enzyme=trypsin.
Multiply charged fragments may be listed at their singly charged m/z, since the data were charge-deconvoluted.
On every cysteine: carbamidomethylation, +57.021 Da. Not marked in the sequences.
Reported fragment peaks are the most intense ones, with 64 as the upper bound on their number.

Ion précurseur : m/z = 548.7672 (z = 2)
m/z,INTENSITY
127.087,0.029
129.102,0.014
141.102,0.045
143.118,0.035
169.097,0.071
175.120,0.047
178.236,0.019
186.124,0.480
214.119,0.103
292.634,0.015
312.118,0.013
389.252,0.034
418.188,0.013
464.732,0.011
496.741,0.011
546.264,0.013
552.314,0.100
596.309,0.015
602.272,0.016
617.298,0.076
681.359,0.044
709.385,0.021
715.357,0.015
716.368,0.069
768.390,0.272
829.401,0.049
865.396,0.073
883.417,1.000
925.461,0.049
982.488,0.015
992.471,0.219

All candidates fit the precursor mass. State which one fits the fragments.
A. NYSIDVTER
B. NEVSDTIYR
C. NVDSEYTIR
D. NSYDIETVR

Option C. b and y ions matched in the spectrum: 2 for A, 3 for B, 8 for C and 2 for D.

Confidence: 99%
Fragment assignments: 175.120 [y1] | 389.252 [y3] | 552.314 [y4] | 681.359 [y5] | 768.390 [y6] | 883.417 [y7] | 982.488 [y8] | 214.119 [b2] | 312.118 [b3-NH3] | 186.124 [a2]